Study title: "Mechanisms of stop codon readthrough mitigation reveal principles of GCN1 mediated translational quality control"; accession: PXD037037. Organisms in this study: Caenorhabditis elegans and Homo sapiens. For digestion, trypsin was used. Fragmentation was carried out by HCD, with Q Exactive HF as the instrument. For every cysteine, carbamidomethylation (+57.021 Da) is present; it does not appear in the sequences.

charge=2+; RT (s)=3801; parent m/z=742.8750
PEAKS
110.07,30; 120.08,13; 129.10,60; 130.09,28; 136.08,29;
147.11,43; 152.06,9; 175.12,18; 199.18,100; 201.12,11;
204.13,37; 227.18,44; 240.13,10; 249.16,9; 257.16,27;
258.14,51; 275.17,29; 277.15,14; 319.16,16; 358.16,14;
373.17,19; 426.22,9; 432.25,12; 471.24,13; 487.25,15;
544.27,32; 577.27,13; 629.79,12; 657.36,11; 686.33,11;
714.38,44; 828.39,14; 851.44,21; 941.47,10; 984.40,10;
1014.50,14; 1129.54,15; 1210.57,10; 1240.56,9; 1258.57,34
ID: IIEDYHGLGPDQK
Probability correct: 0.99
PTMs: none
Formula: C66H101N17O22
Calculated monoisotopic mass: 1483.7307 Da
Explained intensity: 81%
Bonds covered: 11 of 12
Protein's organism: Caenorhabditis elegans
Observed mass: 1483.735 Da
Matched peaks: 199.18 -> a2; 129.10 -> y1-H2O; 258.14 -> y2-NH3; 227.18 -> b2; 714.38 -> y7; 147.11 -> y1; 1258.57 -> y11; 544.27 -> y5; 110.07 -> imm H; 136.08 -> imm Y; 275.17 -> y2; 130.09 -> y1-NH3; 257.16 -> y2-H2O; 851.44 -> y8; 373.17 -> y3-NH3; 1129.54 -> y10; 487.25 -> y4; 828.39 -> b7; 1014.50 -> y9; 358.16 -> IED internal; 471.24 -> b4; 629.79 -> y11++; 657.36 -> y6; 686.33 -> y12++; 941.47 -> b8; 1210.57 -> b11; 1240.56 -> y11-H2O; 426.22 -> y8++